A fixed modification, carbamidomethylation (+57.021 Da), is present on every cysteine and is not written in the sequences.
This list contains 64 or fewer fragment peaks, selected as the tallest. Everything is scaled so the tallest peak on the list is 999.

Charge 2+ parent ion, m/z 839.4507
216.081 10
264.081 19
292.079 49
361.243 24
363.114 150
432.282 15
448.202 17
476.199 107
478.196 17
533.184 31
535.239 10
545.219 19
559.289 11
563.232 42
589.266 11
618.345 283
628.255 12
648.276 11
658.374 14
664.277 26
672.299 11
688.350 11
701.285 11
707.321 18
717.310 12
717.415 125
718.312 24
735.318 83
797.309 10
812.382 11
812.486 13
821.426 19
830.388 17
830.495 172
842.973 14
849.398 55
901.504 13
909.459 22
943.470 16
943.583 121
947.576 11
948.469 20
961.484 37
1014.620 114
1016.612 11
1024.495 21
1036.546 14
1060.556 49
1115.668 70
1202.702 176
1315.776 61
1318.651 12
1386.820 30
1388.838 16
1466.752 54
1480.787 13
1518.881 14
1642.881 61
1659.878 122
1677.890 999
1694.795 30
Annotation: precursor 1677.890 | y5 618.345 | y11 1202.702 | y7 830.495 | b3 363.114 | y6 717.415 | y8 943.583 | y9 1014.620 | b4 476.199 | b7 735.318 | y10 1115.668 | y12 1315.776 | b2 292.079 | b10 1060.556 | b5 563.232 | b9 961.484 | y13 1386.820 | b6 664.277 | y2 361.243 | b5-H2O 545.219 | a2 264.081 | a7 707.321 | a4 448.202 | b8-H2O 830.388 | b9-H2O 943.470 | y3 432.282 | y7-H2O 812.486 | b7-H2O 717.310 | a5 535.239
Match: CMALSTAILVGEAK(hib)K
Confidence in the match: strong
Formula: C72H128N18O23S2 | Monoisotopic mass: 1676.8841 Da | Share of listed intensity explained: 80% | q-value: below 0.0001 | Organism: Mus musculus | Order not shown by the fragments: C1-M2, G11-E12, K14-K15

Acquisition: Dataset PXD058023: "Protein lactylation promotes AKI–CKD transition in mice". Taxonomy: Mus musculus. Sample details: material: kidney. Cleavage enzyme: trypsin. Tandem mass spectra were obtained on timsTOF Pro. Processing: isotope clusters collapsed and converted to charge 1; other peaks left as measured.